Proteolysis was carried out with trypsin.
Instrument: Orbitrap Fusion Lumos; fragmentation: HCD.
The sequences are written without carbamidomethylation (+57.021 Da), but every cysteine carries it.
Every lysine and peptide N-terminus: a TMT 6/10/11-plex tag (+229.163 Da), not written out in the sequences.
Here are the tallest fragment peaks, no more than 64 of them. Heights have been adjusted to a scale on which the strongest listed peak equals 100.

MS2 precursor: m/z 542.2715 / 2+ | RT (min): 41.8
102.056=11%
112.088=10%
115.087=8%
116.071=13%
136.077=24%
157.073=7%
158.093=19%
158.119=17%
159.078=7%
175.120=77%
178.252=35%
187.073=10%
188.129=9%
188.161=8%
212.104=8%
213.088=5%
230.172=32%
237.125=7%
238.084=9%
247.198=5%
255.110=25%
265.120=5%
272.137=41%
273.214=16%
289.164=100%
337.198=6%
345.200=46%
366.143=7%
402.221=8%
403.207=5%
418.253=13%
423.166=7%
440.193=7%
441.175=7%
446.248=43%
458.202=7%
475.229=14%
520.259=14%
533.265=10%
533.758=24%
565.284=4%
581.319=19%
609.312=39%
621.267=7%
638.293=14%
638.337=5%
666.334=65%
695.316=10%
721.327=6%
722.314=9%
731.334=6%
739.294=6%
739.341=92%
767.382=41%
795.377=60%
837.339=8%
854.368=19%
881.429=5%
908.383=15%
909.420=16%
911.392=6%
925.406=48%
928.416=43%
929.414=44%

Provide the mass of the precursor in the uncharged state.
Neutral mass: 1082.528 Da; formula: (m/z − 1.00728) × 2.

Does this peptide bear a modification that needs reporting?
Modifications to report: none.

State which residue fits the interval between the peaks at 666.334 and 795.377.
The gap amounts to 129.043; the matching residue is glutamate (E) at residue mass 129.043.

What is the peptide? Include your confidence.
  DTYGENR (0.99)

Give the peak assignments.
- 102.06: imm. E
- 112.09: imm. R-NH3
- 136.08: imm. Y
- 158.09: y1-NH3
- 159.08: GE-CO internal
- 175.12: y1
- 187.07: GE internal
- 230.17: cleaved tag
- 237.13: TY-CO internal
- 265.12: TY internal
- 272.14: y2-NH3
- 289.16: y2
- 345.20: b1
- 418.25: a2
- 446.25: b2
- 458.20: y4-NH3
- 475.23: y4
- 533.27: prec-H2O^2
- 533.76: prec-NH3^2
- 581.32: a3
- 609.31: b3
- 621.27: y5-NH3
- 638.29: y5
- 638.34: a4
- 666.33: b4
- 721.33: y6-H2O
- 722.31: y6-NH3
- 739.34: y6
- 767.38: a5
- 795.38: b5
- 881.43: a6
- 909.42: b6

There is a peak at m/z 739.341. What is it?
The peak at m/z 739.341 comes from y6, that is, the last 6 residues (TYGENR), charge 1+.

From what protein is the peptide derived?
Fumarate reductase/succinate dehydrogenase flavoprotein domain protein (Dhaf_0777, B8FWV5), residues 374 to 380.

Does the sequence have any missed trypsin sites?
Missed sites: 0.